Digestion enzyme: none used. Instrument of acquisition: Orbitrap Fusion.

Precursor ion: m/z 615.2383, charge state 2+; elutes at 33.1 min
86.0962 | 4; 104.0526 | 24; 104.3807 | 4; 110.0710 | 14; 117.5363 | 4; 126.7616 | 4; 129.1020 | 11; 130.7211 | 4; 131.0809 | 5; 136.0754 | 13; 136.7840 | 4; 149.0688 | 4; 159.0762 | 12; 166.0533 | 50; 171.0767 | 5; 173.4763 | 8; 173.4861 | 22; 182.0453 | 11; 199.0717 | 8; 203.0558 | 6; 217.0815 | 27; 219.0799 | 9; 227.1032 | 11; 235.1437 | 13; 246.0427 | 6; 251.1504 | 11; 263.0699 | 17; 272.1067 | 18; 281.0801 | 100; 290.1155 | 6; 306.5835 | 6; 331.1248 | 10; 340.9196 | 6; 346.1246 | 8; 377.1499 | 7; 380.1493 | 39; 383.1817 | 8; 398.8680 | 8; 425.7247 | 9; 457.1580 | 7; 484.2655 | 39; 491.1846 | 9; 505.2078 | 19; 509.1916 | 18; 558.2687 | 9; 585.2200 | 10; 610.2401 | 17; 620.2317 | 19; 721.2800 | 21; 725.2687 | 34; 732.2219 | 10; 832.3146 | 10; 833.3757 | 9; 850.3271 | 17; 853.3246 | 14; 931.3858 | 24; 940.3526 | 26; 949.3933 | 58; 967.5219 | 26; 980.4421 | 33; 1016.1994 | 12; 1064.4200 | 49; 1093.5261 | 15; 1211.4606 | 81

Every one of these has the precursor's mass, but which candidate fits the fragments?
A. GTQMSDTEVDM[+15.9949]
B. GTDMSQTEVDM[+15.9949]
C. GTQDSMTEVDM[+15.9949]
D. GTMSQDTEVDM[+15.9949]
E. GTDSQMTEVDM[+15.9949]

Candidate D.

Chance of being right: 99%
Fragment matches:
- y2, 281.0801
- b9, 949.3933
- y1, 166.0533
- b10, 1064.4200
- y3, 380.1493
- y6, 725.2687
- y2-CH4SO, 217.0815
- y8, 940.3526
- immonium M, 104.0526
- b9-H2O, 931.3858
- b7, 721.2800
- b5, 505.2078
- b6, 620.2317
- b3-H2O, 272.1067
- y4, 509.1916
- y5, 610.2401
- b8, 850.3271
- y2-H2O, 263.0699
- y7, 853.3246
- b2, 159.0762
- b8-H2O, 832.3146
- internal-SQD, 331.1248
- internal-MS, 219.0799
- y4-H2O, 491.1846
- internal-DTE, 346.1246
- b4, 377.1499
- b3, 290.1155
- a2, 131.0809